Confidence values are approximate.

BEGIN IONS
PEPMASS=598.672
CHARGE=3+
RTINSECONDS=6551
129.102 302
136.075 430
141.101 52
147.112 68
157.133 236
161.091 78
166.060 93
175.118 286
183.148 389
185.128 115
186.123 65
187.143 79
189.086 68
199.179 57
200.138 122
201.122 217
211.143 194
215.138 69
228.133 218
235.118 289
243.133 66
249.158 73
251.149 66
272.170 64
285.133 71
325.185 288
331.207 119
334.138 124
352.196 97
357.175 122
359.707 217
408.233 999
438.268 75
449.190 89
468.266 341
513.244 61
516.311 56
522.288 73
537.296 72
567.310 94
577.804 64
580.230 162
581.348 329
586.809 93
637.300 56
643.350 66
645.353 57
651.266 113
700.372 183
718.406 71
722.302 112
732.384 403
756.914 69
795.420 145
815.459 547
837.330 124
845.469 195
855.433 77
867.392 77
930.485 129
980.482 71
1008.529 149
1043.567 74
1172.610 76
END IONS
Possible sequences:
1) LAPLNLEIDPHIHGVR | 99%
Theoretical neutral mass: 1792.9948 Da; Peptide ends: one end was not made by the enzyme
Fragment assignments: 408.233 y7++, 815.459 y7+, 183.148 int PL-CO, 468.266 y4+, 581.348 y5+, 235.118 int PH, 325.185 int PLN, 175.118 y1+, 157.133 a2+, 228.133 int LN, 359.707 y6++, 211.143 int PL, 700.372 y12++, 930.485 y8+, 357.175 int NLE, 200.138 int LN-CO, 331.207 y3+, 185.128 b2+, 567.310 int PLNLE, 586.809 y10++, 1172.610 y10+, 438.268 int PLNL, 1043.567 y9+, 522.288 y9++, 537.296 y14+++, 718.406 y6+, 215.138 int LE-CO, 756.914 y13++, 643.350 y11++, 243.133 int LE, 251.149 int HI, 577.804 y10-H2O++

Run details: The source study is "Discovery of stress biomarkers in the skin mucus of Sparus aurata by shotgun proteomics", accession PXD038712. The biological source of the sample is Sparus aurata. Sample conditions: material: skin mucus; treatment: hypoxia. Protease used: trypsin. Source instrument: Q Exactive.